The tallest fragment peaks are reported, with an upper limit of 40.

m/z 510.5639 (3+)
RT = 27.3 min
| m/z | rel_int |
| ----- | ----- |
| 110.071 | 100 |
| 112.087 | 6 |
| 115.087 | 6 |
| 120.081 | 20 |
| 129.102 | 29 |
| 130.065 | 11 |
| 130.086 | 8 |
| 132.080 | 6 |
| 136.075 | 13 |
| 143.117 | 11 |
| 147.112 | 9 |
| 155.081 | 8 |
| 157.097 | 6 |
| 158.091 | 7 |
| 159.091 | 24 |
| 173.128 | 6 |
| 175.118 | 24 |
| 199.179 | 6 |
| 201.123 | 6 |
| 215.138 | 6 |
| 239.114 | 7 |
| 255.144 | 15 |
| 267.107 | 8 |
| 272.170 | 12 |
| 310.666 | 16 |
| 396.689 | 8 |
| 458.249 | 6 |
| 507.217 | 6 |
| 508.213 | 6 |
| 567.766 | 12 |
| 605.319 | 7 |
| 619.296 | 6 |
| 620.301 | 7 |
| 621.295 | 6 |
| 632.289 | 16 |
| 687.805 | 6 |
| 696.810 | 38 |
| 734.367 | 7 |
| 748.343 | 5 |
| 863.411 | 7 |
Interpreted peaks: H immonium = 110.071, R-17 immonium = 112.087, F immonium = 120.081, y1-17 = 158.091, W immonium = 159.091, y1 = 175.118, a2 = 239.114, y2-17 = 255.144, b2 = 267.107, y2 = 272.170, y3 = 458.249, y8^2 = 567.766, y4 = 605.319, y9^2 = 632.289, y10-18^2 = 687.805, y10^2 = 696.810, y5 = 734.367, y6 = 863.411
Match: HEEDREEFWPR
Posterior probability: 99%
Other contenders: n/a
PTMs: none; Calculated mass: 1528.6695 Da; Intensity explained: 63%; Backbone bonds with an ion: 9 of 10; From protein: CS domain-containing protein (PHATRDRAFT_42757, B7FPF4); Order not fixed by the main ion series: D4-R5

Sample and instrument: Sample origin: Phaeodactylum tricornutum. Protease for the digest: trypsin. What were the spectra measured on? Q Exactive Plus.